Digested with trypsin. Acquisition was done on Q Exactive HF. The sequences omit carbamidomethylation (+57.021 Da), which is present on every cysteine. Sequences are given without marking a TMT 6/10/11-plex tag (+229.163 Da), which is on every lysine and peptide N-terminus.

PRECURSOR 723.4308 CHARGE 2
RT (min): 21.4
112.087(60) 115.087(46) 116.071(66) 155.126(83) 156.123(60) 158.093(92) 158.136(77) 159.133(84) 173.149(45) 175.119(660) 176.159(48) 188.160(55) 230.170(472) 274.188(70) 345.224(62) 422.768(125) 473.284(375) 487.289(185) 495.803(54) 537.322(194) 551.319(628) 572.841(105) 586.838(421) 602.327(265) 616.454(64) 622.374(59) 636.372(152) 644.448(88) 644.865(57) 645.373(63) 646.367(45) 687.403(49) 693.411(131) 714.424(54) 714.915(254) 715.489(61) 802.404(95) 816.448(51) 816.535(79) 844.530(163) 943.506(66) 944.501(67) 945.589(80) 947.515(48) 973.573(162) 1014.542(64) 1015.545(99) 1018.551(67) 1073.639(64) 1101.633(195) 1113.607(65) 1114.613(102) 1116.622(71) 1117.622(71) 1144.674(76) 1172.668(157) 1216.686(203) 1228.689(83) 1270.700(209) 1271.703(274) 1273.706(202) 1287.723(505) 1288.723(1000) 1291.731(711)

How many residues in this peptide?
Peptide length = 9 residues.

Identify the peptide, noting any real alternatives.
1) GKAEEQAVR (prob. 0.99)

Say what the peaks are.
112.087: R-NH3 immonium
158.093: y1-NH3
175.119: y1
230.170: whole tag
274.188: y2
345.224: y3
422.768: b4++
473.284: y4
487.289: b5++
551.319: b6++
586.838: b7++
602.327: y5
616.454: a2
636.372: b8++
644.448: b2
714.424: precursor-H2O++
714.915: precursor-NH3++
715.489: b3
802.404: y7
816.535: a4
844.530: b4
973.573: b5
1073.639: a6
1101.633: b6
1144.674: a7
1172.668: b7

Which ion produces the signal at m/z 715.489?
Ion: b3. m/z: 715.489. Corresponds to the first 3 residues (GKA), charge 1+.

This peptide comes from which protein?
Plectin (Plec, Q9QXS1), residues 1822 to 1830.

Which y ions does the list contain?
y1, y2, y3, y4, y5 and y7.